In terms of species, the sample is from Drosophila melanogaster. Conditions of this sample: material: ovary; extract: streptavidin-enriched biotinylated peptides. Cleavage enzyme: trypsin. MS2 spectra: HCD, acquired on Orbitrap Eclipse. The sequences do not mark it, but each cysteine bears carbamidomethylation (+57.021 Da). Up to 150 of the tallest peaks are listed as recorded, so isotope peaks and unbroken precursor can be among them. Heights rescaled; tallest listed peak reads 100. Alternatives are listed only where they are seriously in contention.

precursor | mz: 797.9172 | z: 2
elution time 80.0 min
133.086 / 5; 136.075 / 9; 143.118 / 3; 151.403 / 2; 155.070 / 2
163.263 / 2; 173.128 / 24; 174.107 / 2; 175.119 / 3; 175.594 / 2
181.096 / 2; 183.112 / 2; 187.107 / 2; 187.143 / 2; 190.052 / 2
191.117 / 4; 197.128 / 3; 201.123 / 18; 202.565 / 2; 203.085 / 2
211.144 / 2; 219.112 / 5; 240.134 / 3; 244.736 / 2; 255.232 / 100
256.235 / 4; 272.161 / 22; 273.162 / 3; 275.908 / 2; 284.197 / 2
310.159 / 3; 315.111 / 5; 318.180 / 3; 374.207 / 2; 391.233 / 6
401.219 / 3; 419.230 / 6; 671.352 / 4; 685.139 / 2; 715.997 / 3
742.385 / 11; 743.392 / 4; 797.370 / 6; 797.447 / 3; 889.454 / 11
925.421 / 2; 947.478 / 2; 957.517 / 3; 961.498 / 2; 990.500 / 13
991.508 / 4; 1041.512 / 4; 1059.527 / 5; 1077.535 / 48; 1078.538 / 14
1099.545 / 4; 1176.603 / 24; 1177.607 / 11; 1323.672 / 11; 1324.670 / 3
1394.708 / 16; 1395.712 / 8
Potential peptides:
1. TVAFVSTFATFFTR: very strong, 99%
Elemental formula: C77H111N17O20 | Calculated monoisotopic mass: 1593.8191 Da | Share of listed intensity explained: 60% | Bond coverage: 9 of 13 | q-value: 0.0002 | Protein match: transketolase (Tkt, Q9VHN7) | Species: Drosophila melanogaster | Neutral mass: 1593.820 Da | Residues the ladder does not order: T1-V2, T10-T13
Assignments:
  1077.535 y9
  1176.603 y10
  173.128 a2
  272.161 b3
  201.123 b2
  1394.708 y12
  1078.538 y9+i
  990.500 y8
  1177.607 y10+i
  742.385 y6
  889.454 y7
  1323.672 y11
  1395.712 y12+i
  419.230 b4
  391.233 a4
  1059.527 y9-18
  219.112 int AF
  991.508 y8+i
  671.352 y5
  191.117 int AF-28
  743.392 y6+i
  1324.670 y11+i
  401.219 b4-18
  175.119 y1
  318.180 int VAF
  273.162 b3+i
  187.107 int VS
  183.112 b2-18